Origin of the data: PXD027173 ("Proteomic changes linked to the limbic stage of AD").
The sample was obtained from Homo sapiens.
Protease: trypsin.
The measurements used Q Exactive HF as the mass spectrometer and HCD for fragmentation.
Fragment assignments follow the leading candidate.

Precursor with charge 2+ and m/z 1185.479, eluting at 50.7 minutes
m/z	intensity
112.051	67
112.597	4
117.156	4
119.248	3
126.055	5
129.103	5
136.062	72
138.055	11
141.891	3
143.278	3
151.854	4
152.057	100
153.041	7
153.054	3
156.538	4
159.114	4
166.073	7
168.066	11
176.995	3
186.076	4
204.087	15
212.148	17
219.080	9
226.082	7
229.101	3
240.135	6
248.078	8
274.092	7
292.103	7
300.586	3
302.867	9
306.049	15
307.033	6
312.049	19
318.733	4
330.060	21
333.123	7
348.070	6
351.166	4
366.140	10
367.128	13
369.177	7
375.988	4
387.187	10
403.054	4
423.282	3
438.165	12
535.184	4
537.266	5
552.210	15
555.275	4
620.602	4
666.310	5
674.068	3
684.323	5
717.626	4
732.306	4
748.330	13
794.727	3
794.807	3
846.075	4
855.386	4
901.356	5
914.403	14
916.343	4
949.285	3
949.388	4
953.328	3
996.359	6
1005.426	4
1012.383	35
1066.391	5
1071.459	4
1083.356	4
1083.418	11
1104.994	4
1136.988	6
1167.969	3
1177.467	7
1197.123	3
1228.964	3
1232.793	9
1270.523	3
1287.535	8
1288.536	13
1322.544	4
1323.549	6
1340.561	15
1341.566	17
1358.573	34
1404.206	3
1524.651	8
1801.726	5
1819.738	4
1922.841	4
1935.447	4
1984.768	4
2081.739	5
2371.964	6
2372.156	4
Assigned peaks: 240.135 b2-H2O; 333.123 int NAM(ox); 367.128 y3; 369.177 b3-H2O; 387.187 b3; 438.165 y4; 535.184 y5-NH3; 537.266 b5-H2O; 552.210 y5; 555.275 b5; 666.310 b6-H2O; 684.323 b6; 748.330 y7; 855.386 b8; 901.356 b17-NH3++; 914.403 y9-H3PO4; 1012.383 y9; 1066.391 y10-NH3; 1071.459 b10; 1083.418 y10; 1287.535 b12; 1340.561 b13-H2O; 1341.566 b13-H2O isotope; 1358.573 b13; 1524.651 b15-H3PO4; 1801.726 b17-NH3
Proposed sequence: EKEPAEGNESSEAPS(ph)PVNAM(ox)NS (confidence 0.99)
Molecular formula: C91H145N26O44PS
Share of listed intensity explained: 29%
Cleavages seen: 11 of 21
Protein: Neuronal cell adhesion molecule (NRCAM, Q92823)
Taxon: Homo sapiens
Termini: one end was not made by the enzyme